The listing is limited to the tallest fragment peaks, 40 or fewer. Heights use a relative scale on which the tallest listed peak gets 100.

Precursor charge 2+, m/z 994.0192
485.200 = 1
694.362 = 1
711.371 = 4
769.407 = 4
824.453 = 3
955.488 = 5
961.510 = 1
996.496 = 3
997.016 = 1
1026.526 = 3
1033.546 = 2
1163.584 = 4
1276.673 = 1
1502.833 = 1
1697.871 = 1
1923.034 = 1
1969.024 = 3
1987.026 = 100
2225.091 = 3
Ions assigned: b4 = 485.200, b6 = 711.371, y7 = 769.407, b7 = 824.453, y8 = 955.488, b8 = 961.510, y9 = 1026.526, y10 = 1163.584, y11 = 1276.673, y13 = 1502.833, precursor = 1987.026
Assignment: SYAYLLLHAWPAAFHAR
Probability correct: 0.90
Elemental formula: C97H135N25O21 | Explained intensity: 89% | Backbone bonds with an ion: 6 of 16 | Taxon: Mus musculus | Order not fixed by the main ion series: S1-Y4, P11-R17

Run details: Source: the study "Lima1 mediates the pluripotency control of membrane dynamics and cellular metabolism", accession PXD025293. The sample under study is from Mus musculus. The protein sample was treated with trypsin for digestion. Data acquired on timsTOF Pro. Fragment peaks have been charge-reduced to 1+ wherever their charge could be determined.